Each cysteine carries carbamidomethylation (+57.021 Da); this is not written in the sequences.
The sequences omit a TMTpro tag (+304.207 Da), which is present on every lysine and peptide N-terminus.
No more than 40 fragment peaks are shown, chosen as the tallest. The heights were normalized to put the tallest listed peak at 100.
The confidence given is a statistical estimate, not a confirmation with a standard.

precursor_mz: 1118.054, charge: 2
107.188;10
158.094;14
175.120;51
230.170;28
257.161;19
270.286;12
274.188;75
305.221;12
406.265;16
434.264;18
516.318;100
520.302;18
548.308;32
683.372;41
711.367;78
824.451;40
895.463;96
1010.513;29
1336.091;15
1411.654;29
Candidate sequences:
  ENYIWSQDYTDLEVR [0.99]
Mods: only the fixed ones
Formula: C94[13C]7H148N22[15N]2O33
Intensity explained: 86%
Bond coverage: 8 of 14
Source protein: NudC domain-containing protein 3 (Nudcd3, Q8R1N4)
Observed mass: 2234.093 Da
Residues the ladder does not order: W5-D8, Y9-D11, L12-E13
Fragment ions:
y1 175.12
y2 274.19
y4 516.32
y7 895.46
y11 1411.65
b1 434.26
b2 548.31
b3 711.37
b4 824.45
y1-NH3 158.09
y2-NH3 257.16
a1 406.27
a2 520.30
a3 683.37

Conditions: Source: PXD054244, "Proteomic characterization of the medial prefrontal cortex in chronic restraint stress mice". The sample originates from Mus musculus. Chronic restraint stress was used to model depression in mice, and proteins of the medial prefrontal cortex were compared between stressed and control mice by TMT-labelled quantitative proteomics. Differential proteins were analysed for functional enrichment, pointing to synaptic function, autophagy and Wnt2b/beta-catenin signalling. The sample: material: medial prefrontal cortex. Cleaved with trypsin. The measurements were made on Orbitrap Fusion Lumos.